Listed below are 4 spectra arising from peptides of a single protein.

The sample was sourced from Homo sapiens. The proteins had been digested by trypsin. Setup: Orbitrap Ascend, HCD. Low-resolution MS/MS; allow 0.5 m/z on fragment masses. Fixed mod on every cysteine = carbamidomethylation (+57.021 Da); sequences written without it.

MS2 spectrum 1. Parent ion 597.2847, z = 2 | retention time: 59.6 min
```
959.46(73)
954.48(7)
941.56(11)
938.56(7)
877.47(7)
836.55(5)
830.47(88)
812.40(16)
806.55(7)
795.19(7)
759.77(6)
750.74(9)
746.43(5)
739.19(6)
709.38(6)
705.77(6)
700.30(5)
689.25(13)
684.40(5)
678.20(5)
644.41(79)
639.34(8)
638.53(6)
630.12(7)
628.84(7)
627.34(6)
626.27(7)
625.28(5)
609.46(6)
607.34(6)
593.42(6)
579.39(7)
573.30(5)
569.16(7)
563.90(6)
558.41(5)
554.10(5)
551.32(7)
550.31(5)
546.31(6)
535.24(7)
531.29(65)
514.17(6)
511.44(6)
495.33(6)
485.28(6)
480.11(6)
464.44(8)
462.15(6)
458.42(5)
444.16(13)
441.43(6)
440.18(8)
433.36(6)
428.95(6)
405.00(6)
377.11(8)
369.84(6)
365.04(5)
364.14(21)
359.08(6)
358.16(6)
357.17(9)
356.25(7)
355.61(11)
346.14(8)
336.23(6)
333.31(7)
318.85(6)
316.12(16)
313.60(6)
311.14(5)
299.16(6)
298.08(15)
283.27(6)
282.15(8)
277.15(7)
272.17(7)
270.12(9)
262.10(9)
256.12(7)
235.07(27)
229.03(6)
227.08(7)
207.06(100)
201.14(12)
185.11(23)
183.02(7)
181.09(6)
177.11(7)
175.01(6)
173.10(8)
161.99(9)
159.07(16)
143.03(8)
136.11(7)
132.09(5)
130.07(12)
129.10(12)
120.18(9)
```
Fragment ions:
mz,ion
185.11,y1 +R[+10.0083]
316.12,y2 +M
444.16,y3 +Q
531.29,y4 +S
644.41,y5 +L
830.47,y6 +W
959.46,y7 +E
235.07,b2 +SF
364.14,b3 +E
550.31,b4 +W
298.08,y2-H2O
626.27,y5-H2O
812.40,y6-H2O
346.14,b3-H2O
207.06,a2
336.23,a3
120.18,imm. F
159.07,imm. W
365.04,b3 M+1
What it could be:
1) SFEWLSQMR[+10.0083] (confidence 99%)

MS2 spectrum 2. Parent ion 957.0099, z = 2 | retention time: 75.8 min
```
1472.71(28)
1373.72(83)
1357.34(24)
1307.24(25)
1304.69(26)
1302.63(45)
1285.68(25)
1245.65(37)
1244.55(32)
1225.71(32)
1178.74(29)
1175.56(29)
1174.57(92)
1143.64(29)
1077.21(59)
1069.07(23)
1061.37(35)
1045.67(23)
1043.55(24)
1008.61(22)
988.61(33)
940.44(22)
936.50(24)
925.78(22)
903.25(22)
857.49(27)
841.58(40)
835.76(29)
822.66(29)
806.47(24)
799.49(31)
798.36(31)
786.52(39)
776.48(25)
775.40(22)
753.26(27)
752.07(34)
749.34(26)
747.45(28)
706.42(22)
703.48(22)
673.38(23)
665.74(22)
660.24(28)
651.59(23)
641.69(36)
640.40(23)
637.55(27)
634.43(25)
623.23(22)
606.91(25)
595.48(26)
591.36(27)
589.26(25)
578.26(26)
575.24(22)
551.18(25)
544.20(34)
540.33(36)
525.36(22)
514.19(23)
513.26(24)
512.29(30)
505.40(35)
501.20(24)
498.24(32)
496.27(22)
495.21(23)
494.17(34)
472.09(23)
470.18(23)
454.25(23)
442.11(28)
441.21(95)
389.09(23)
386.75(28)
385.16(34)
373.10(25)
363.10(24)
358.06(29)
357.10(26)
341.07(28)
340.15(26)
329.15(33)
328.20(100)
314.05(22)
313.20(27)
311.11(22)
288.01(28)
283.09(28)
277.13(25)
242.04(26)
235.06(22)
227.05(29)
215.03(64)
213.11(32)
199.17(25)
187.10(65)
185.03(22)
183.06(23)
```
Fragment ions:
mz,ion
544.20,y4
673.38,y5 +E
786.52,y6 +L
857.49,y7 +A
988.61,y8 +M
1174.57,y10 +GE
1302.63,y11 +Q
1373.72,y12 +A
1472.71,y13 +V
215.03,b2 +DV
328.20,b3 +L
441.21,b4 +L
540.33,b5 +V
187.10,a2
512.29,a5
442.11,b4 M+1
1175.56,y10 M+1
What it could be:
1) DVLLVAQGEMALEEFLK[+8.0142] (confidence 99%)

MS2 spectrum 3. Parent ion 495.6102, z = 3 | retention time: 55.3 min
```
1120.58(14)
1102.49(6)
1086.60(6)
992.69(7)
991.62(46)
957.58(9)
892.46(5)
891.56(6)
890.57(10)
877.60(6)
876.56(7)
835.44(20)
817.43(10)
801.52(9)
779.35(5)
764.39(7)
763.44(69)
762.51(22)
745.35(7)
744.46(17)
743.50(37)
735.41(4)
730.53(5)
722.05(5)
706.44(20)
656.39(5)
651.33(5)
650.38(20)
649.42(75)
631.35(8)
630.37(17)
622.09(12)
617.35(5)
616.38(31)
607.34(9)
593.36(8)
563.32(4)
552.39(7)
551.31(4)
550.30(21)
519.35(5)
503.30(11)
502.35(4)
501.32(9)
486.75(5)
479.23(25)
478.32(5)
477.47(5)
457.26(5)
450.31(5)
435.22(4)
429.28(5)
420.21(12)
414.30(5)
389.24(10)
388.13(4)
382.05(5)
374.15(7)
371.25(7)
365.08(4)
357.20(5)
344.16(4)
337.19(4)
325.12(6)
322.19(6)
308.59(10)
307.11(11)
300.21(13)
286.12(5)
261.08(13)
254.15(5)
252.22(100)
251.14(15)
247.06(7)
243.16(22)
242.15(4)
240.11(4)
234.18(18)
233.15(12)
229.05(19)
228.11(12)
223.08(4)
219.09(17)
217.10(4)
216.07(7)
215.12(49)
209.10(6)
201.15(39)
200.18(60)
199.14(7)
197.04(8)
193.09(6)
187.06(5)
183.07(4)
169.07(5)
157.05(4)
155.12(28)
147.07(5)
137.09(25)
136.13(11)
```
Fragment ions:
mz,ion
155.12,y1 +K[+8.0142]
252.22,y2 +P
730.53,y6
801.52,y7 +A
957.58,y9 +GV
479.23,y9++
1086.60,y10 +E
622.09,y12++ +GV
243.16,b2 +LE
300.21,b3 +G
200.18,b4++ +V
503.30,b10++
137.09,y1-H2O
234.18,y2-H2O
215.12,a2
593.36,y5 or y11++
What it could be:
1) LEGVEGVAHIIDPK[+8.0142] (confidence 95%)

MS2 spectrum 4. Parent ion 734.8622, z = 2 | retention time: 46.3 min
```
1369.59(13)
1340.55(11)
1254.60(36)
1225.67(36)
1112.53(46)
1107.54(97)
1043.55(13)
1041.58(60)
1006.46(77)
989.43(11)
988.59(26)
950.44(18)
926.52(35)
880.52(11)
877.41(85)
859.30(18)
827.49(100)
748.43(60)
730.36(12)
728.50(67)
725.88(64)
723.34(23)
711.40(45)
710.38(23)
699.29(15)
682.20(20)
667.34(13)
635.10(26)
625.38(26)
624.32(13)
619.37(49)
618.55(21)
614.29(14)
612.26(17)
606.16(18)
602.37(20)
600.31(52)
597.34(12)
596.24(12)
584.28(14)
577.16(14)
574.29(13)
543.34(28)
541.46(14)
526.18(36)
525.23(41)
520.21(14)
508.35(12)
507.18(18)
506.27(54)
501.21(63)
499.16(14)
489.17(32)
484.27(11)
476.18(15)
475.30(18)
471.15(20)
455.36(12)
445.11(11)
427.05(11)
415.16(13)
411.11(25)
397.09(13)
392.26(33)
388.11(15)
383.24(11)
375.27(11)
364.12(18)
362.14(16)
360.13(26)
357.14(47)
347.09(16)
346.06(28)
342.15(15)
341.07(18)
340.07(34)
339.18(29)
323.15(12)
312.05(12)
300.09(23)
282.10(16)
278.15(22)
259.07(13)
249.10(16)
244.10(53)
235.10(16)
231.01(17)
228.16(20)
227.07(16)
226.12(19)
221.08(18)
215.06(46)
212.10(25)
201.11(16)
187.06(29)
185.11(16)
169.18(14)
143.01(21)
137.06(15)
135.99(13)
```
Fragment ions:
mz,ion
212.10,y2 +GK[+8.0142]
501.21,y4 +CE
600.31,y5 +V
728.50,y6 +Q
827.49,y7 +V
926.52,y8 +V
1041.58,y9 +D
1112.53,y10 +A
1225.67,y11 +L
1340.55,y12 +D
244.10,b2 +QD
357.14,b3 +L
543.34,b5 +AD
484.27,y4-NH3
710.38,y6-H2O
226.12,b2-H2O
339.18,b3-H2O
525.23,b5-H2O
624.32,b6-H2O
625.38,b6-NH3
723.34,b7-H2O
950.44,b9-H2O
725.88,parent-H2O++
What it could be:
1) QDLADVVQVCEGK[+8.0142] (confidence 99%)

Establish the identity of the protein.
Cytoplasmic dynein 1 heavy chain 1 (DYNC1H1, Q14204).